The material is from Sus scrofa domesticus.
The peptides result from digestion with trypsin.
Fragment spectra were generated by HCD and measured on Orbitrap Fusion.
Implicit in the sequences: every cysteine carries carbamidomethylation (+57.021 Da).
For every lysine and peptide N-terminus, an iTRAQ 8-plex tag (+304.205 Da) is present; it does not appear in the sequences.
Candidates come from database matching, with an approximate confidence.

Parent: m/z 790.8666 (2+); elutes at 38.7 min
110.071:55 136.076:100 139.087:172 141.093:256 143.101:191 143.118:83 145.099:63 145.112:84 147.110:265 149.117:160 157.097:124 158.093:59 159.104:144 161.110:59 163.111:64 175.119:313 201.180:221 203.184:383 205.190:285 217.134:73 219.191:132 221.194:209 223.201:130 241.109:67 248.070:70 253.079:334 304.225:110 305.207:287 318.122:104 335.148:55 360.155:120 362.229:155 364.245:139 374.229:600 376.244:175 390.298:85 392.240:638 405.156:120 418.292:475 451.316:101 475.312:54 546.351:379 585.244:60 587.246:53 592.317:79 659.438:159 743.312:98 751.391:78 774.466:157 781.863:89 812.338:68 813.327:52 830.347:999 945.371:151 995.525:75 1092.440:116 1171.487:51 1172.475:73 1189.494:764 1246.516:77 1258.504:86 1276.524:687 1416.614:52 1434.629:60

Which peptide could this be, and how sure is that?
1) SPFDSGTYSCR	0.99

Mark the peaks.
Y immonium 136.076, y1-NH3+ 158.093, y1+ 175.119, y2-NH3+ 318.122, y2+ 335.148, int. PFD 360.155, a1+ 364.245, b1+ 392.240, y3-NH3+ 405.156, y4+ 585.244, y6+ 743.312, b4+ 751.391, precursor-H2O++ 781.863, y7-H2O+ 812.338, y7+ 830.347, y8+ 945.371, y9+ 1092.440, y10-H2O+ 1171.487, y10-NH3+ 1172.475, y10+ 1189.494

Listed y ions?
y1, y2, y4, y6, y7, y8, y9 and y10.